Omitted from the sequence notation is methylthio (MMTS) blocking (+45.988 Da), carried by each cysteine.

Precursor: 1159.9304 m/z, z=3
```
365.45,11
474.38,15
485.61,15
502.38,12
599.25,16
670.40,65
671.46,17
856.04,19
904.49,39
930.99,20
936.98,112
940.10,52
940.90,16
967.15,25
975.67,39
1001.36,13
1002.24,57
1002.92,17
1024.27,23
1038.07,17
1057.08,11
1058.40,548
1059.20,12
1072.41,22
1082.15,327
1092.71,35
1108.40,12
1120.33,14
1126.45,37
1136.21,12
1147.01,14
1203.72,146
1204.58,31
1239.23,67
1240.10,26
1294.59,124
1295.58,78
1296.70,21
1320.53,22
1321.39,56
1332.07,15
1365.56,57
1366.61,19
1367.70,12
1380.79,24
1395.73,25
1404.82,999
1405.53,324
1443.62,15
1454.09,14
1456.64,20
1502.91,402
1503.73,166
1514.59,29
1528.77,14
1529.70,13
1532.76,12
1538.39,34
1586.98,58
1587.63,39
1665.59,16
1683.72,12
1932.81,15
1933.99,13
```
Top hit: YAAPAPVPAYAPAYAAPVAHYAPAPAPAAYAAPVAK
Certainty: probable
Next best: none
Elemental formula: C168H241N39O42
From protein: Cuticle protein (BEMITA_LOCUS4222, A0A9P0EYW4)
Residues: 72-107
Neutral mass: 3476.769 Da
Residues whose order the peaks leave open: Y1-A2, P6-V7, P12-A16, P17-H20, P23-A24, P25-K36
Fragment annotation:
b7	670.40
b7 iso1	671.46
y28^3	904.49
y29^3	936.98
y20^2	967.15
b20^2	975.67
y33^3	1058.40
b11	1072.41
y34^3	1082.15
b22^2	1092.71
y12	1126.45
y25^2	1203.72
y26^2	1239.23
y14	1294.59
y14 iso1	1295.58
y27^2	1320.53
y15	1365.56
y15 iso1	1366.61
y29-H2O^2	1395.73
y29^2	1404.82
y31^2	1502.91
y32^2	1538.39
y33^2	1586.98

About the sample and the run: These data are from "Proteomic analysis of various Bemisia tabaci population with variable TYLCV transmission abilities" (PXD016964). Sample organism: Bemisia tabaci. Sample conditions: material: whole adult insects; medium: cotton seedlings. Proteins were cut into peptides with trypsin. Acquisition was done on LTQ Orbitrap Velos. Fragment masses are of low resolution, good to about 0.5 m/z.